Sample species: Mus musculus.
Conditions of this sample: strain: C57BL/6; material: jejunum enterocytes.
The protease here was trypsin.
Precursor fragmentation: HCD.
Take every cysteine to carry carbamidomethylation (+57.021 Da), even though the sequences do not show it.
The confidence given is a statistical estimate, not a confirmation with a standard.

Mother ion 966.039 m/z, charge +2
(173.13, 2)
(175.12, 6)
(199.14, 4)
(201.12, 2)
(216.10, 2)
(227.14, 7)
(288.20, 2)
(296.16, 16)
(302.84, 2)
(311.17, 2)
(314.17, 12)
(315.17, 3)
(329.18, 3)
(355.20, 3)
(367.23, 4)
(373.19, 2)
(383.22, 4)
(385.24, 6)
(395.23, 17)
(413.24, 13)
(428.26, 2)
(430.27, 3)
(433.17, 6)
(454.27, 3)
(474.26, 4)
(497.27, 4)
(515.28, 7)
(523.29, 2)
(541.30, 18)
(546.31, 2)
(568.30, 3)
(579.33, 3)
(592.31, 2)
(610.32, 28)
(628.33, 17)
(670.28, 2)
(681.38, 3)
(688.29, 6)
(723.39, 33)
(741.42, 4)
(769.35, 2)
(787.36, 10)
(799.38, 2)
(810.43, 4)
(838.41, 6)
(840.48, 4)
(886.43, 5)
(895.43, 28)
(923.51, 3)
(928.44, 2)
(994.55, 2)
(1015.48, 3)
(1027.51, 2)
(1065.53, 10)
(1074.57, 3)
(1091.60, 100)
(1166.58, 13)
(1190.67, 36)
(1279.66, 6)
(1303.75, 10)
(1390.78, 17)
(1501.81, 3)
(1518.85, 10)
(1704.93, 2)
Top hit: (+26)-ISSVQSIVPALEIANAHR
Confidence: strong
Alternative assignments: none in contention
Modifications: an acetaldehyde adduct on the N-terminus; Intensity explained: 67%; Cleavages seen: 14 of 17; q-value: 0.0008; Protein: 60 kDa heat shock protein, mitochondrial (Hspd1, P63038); Taxon: Mus musculus; Order not fixed by the main ion series: I1-S2, A14-N15, A16-H17
Fragment matches:
173.13  int. SI-CO
175.12  y1
199.14  a2
201.12  int. SI
216.10  int. QS
227.14  b2
296.16  b3-H2O
311.17  int. QSI-H2O
314.17  b3
315.17  int. SVQ
329.18  int. QSI
383.22  y3
385.24  a4
395.23  b4-H2O
413.24  b4
523.29  b5-H2O
541.30  b5
568.30  y5
610.32  b6-H2O
628.33  b6
681.38  y6
741.42  b7
810.43  y7
840.48  b8
923.51  y8
994.55  y9
1074.57  y10-NH3
1091.60  y10
1190.67  y11
1303.75  y12
1390.78  y13
1501.81  y14-NH3
1518.85  y14
1704.93  y16